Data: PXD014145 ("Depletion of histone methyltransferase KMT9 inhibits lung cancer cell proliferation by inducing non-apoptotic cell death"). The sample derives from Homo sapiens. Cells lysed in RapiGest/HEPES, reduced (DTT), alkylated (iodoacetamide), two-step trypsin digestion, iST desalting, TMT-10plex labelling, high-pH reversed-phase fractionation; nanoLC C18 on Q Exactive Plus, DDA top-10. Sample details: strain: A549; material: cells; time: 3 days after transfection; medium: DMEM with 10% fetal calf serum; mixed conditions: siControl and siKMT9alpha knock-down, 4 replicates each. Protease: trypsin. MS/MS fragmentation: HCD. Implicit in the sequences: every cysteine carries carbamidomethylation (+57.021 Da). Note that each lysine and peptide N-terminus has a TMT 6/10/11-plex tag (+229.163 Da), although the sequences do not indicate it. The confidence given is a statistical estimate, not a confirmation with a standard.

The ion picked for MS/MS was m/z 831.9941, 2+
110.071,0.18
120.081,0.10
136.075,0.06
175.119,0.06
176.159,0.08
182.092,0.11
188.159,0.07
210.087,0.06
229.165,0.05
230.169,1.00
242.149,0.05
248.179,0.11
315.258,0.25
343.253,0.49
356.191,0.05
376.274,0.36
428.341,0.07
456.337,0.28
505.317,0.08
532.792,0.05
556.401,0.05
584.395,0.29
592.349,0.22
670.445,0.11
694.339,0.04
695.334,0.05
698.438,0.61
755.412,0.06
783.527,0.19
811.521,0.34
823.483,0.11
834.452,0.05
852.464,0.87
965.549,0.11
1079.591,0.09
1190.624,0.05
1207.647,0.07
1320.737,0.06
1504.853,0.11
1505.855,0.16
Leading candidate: LLQNLPYSEK
P(correct): 0.99
Modified residues: only the fixed ones
Formula: C71[13C]8H129N15[15N]2O21
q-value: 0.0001
Protein match: Structural maintenance of chromosomes protein 5 (SMC5, Q8IY18)
Protein positions: 1056-1065
Observed mass: 1661.974 Da
Order not fixed by the main ion series: none
Peaks accounted for: 376.27 -> y1 +K; 505.32 -> y2 +E; 592.35 -> y3 +S; 755.41 -> y4 +Y; 852.46 -> y5 +P; 965.55 -> y6 +L; 1079.59 -> y7 +N; 1207.65 -> y8 +Q; 1320.74 -> y9 +L; 343.25 -> b1 +L; 456.34 -> b2 +L; 584.40 -> b3 +Q; 698.44 -> b4 +N; 811.52 -> b5 +L; 834.45 -> y5-H2O; 1190.62 -> y8-NH3; 315.26 -> a1; 428.34 -> a2; 556.40 -> a3; 670.45 -> a4; 783.53 -> a5; 823.48 -> prec-NH3 2+; 242.15 -> internal-LQ; 356.19 -> internal-LQN; 136.08 -> immonium Y; 230.17 -> tag ion